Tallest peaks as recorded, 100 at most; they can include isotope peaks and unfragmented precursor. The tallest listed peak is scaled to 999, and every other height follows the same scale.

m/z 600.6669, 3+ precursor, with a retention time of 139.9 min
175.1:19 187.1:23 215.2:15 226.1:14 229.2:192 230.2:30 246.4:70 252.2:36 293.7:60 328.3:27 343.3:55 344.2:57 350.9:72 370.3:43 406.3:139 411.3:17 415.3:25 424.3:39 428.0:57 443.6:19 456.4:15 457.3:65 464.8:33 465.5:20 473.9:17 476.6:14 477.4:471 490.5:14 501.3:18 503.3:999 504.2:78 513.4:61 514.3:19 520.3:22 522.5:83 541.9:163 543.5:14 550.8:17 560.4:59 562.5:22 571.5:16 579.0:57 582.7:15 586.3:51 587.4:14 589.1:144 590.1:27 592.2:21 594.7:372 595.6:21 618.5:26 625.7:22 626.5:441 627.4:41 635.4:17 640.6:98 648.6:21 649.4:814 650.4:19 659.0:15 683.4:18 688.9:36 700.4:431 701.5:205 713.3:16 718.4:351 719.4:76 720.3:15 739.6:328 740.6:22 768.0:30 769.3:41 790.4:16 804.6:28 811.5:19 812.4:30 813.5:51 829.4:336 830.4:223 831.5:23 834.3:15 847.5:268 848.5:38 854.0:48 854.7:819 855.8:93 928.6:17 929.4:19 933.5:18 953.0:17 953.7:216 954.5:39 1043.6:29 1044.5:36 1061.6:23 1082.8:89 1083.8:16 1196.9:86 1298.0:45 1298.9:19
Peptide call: [TMT6plex]-LLGILDVENTPC[Carbamidomethyl]AR - 99%
Modifications: a TMT 6/10/11-plex tag on the N-terminus and carbamidomethylation on C12
Chemical formula: C75[13C]4H135N20[15N]O24S
Monoisotopic mass: 1798.9814 Da
Backbone bonds with an ion: 12 of 13
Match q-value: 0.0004
From protein: Cytochrome c oxidase assembly protein COX20, mitochondrial (Cox20, Q9D7J4)
Protein positions: 17-30
What each peak is: 503.3 y4; 854.7 b6; 649.4 b10 2+; 477.4 b7 2+; 626.5 b4; 700.4 y6-H2O; 594.7 precursor-H2O 3+; 718.4 y6; 739.6 b5; 847.5 y7; 953.7 b7; 701.5 y6-H2O iso1; 229.2 y2-NH3; 541.9 b8 2+; 406.3 y3; 640.6 b10-H2O 2+; 855.8 b6 iso1; 1082.8 b8; 1196.9 b9; 522.5 y9-H2O 2+; 504.2 y4 iso1; 719.4 y6 iso1; 246.4 y2; 513.4 b3; 343.3 b1; 813.5 b13 2+; 586.3 y5-H2O; 627.4 b4 iso1; 424.3 y7 2+; 954.5 b7 iso1; 848.5 y7 iso1; 252.2 y4 2+; 1044.5 y9-NH3; 804.6 b13-H2O 2+; 415.3 y7-H2O 2+; 1061.6 y9; 740.6 b5 iso1; 514.3 b3 iso1; 1083.8 b8 iso1; 587.4 y5-H2O iso1

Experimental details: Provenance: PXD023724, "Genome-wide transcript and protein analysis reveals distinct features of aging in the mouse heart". Organism: Mus musculus. Enzymatic digestion was performed using trypsin. Instrument: Orbitrap Fusion; fragmentation: CID. Fragment m/z values are accurate only to about 0.5.